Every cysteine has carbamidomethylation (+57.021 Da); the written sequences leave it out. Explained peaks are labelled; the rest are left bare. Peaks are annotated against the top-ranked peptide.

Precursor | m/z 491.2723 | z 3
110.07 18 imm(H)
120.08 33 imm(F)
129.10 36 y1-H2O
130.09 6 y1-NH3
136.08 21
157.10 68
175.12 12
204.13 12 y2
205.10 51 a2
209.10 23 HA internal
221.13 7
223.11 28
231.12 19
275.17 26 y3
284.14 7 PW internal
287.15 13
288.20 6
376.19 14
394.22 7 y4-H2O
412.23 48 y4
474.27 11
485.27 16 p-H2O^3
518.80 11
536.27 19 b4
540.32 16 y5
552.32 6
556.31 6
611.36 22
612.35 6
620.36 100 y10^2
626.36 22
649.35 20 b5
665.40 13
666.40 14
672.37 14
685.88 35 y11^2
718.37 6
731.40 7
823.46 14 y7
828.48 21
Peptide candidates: {"TMFRIPWKHAGK": "very strong, 99%"}
PTMs: none | Chemical formula: C69H106N20O14S | Mass error: +2.2 ppm | From protein: Interferon regulatory factor 9 (IRF9, Q00978) | Position in protein: 36-47 | Protein's organism: Homo sapiens

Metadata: Taxon: Homo sapiens. The protein sample was treated with trypsin for digestion. Fragmentation mode: HCD.